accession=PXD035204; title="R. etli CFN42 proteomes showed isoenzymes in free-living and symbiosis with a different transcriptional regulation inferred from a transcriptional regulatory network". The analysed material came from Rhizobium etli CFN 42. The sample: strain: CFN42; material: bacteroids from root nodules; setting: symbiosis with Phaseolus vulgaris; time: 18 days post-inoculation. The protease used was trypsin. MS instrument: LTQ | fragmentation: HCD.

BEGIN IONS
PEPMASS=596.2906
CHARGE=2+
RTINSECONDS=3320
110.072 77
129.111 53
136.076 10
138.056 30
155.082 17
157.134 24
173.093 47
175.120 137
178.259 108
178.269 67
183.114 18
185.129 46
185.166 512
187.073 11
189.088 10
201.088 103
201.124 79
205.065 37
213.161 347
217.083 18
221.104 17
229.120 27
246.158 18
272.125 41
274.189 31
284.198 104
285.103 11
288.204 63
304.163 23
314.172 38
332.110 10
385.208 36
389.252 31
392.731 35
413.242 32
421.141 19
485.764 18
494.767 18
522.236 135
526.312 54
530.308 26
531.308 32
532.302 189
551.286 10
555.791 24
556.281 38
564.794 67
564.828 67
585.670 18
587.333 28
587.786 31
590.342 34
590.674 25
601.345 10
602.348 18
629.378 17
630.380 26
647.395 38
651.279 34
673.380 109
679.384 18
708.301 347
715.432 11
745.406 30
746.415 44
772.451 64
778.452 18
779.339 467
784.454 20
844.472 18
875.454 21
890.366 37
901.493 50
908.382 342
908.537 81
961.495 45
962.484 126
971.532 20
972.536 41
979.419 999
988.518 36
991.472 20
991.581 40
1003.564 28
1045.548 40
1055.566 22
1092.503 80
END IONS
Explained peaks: 175.120 y1, 304.163 y2, 522.236 y4, 651.279 y5, 708.301 y6, 779.339 y7, 908.382 y8, 979.419 y9, 1092.503 y10, 213.161 b2, 284.198 b3, 413.242 b4, 890.366 y8-H2O, 185.166 a2, 157.134 int(LA-CO), 173.093 int(AE-CO), 185.129 int(LA), 187.073 int(GE), 189.088 int(ES-CO), 201.088 int(AE), 217.083 int(ES), 272.125 int(AEA), 314.172 int(LAE), 385.208 int(LAEA)
Candidates, best first:
1. VLAEAGESMER (very strong)
Molecular formula: C48H82N14O19S | Calculated monoisotopic mass: 1190.5601 Da | Mass error: +5.5 ppm | Share of listed intensity explained: 62% | Cleavages seen: 9 of 10 | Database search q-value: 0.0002 | Protein match: Hypothetical conserved protein (RHE_CH02105, Q2K8E7) | Measured neutral mass: 1190.567 Da
Apparently also in the isolation window: M[Oxidation]GSEVFHTLR, 2+, precursor 596.80. Ions: 205.065 b2, 288.204 y2, 389.252 y3, 421.141 b4, 526.312 y4, 673.380 y5, 772.451 y6, 901.493 y7, 1045.548 y9